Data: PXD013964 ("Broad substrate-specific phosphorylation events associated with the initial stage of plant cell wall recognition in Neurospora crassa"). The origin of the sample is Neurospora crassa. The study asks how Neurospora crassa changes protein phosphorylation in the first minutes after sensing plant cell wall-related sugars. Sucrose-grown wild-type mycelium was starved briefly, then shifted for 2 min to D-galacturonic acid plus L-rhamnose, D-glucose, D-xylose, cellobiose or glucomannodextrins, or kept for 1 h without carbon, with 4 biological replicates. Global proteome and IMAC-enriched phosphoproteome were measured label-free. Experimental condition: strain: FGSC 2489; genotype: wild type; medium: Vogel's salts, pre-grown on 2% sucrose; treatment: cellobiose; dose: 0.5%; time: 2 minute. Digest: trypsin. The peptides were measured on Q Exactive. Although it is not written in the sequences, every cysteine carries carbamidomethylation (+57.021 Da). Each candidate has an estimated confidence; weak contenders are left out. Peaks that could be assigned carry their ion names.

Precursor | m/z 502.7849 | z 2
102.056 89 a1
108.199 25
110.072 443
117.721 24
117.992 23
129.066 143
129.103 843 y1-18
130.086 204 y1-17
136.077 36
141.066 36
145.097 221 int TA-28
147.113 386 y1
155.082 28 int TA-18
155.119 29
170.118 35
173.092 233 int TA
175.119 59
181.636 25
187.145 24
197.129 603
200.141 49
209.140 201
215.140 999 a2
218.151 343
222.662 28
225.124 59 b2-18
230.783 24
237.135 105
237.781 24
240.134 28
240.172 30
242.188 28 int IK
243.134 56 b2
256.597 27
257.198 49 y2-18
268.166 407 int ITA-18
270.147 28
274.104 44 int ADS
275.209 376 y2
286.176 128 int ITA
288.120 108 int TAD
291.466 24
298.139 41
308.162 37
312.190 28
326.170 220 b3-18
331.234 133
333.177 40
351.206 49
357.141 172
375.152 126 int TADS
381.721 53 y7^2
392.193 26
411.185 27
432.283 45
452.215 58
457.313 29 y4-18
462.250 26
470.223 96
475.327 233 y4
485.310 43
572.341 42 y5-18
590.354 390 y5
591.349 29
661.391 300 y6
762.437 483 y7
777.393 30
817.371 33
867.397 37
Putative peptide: EITADSIKK 0.99
Formula: C43H77N11O16
Calculated monoisotopic mass: 1003.5550 Da
Mass error: +0.3 ppm
Matched intensity: 65%
Backbone bonds with an ion: 6 of 8
Source protein: Protein disulfide-isomerase (NCU09223, Q7S399)
Neutral mass: 1003.555 Da